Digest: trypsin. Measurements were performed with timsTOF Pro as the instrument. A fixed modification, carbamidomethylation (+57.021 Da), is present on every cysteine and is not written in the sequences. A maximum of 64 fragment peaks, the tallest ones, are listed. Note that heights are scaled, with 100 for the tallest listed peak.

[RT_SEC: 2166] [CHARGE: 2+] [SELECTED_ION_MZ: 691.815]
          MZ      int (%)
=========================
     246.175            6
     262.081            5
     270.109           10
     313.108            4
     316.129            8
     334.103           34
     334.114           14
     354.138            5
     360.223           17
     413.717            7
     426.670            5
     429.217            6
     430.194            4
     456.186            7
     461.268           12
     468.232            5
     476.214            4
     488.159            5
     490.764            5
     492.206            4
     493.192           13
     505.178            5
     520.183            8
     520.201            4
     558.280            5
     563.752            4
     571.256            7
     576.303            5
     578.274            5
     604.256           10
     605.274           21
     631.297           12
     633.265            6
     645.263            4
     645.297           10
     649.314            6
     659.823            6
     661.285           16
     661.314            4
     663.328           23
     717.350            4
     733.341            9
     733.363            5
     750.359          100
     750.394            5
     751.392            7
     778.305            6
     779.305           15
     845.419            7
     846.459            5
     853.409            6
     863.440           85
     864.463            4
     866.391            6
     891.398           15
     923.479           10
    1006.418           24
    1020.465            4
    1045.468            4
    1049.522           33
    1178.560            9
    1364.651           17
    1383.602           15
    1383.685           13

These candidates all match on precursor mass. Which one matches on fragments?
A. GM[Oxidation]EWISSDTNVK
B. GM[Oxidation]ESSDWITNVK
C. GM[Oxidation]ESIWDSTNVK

Choose A, GM[Oxidation]EWISSDTNVK. Matching b and y ions: 11 for A, 5 for B and 6 for C.

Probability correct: 0.99
Peaks accounted for: 270.109 is b3-CH4SO, 316.129 is int EW, 334.103 is b3, 360.223 is y3, 430.194 is int DTNV, 456.186 is b4-CH4SO, 461.268 is y4, 520.183 is b4, 558.280 is y5-H2O, 576.303 is y5, 605.274 is a5, 633.265 is b5, 663.328 is y6, 733.341 is y7-NH3, 750.359 is y7, 845.419 is y8-H2O, 863.440 is y8, 1049.522 is y9, 1178.560 is y10